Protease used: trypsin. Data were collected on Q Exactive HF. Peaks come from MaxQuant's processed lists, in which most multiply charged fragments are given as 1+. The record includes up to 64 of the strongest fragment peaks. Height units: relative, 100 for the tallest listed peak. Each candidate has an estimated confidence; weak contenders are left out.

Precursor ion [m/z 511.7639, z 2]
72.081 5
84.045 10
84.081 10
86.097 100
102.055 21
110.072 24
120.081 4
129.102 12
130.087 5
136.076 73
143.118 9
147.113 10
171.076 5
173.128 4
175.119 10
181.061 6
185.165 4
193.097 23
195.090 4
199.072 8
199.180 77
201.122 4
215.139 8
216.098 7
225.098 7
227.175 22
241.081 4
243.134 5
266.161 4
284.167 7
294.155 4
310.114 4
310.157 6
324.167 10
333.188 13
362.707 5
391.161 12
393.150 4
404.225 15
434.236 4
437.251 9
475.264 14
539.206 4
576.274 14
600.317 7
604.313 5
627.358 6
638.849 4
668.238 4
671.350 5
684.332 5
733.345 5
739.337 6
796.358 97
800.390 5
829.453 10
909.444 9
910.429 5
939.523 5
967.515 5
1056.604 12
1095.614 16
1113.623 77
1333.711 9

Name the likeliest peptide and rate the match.
  IIGYSENAR | 99%

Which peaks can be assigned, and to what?
175.119  y1 +R
576.274  y5
739.337  y6 +Y
796.358  y7 +G
909.444  y8 +I
227.175  b2 +II
199.180  a2
84.045  imm. E-H2O
86.097  imm. L/I
102.055  imm. E
136.076  imm. Y